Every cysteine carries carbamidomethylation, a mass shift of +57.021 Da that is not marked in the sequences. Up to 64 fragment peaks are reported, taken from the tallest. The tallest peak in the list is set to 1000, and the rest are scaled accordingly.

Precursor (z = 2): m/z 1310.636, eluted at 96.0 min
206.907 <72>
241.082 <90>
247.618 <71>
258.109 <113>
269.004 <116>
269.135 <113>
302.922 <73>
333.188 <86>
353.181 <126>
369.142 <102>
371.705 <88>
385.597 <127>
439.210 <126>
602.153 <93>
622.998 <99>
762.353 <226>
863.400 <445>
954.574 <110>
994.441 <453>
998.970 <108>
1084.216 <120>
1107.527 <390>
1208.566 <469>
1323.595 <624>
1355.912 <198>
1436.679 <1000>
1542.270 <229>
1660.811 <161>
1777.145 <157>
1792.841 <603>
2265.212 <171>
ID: EIQEQTVDQIIDTIMTWNEGTR, probability 90%
PTMs: none
Elemental formula: C111H178N30O41S
Backbone bonds with an ion: 9 of 21
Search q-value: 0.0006
Precursor neutral mass: 2619.257 Da
Fragment ions:
258.109: int QE
333.188: y3
353.181: b3-H2O
762.353: y6
863.400: y7
994.441: y8
1107.527: y9
1208.566: y10
1323.595: y11
1436.679: y12
1660.811: y14-NH3
1792.841: y15

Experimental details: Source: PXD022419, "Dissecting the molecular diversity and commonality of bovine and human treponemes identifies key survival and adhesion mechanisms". Sample details: organism: Treponema phagedenis; material: cell pellet. Digestion enzyme: trypsin. Acquisition instrument: Q Exactive.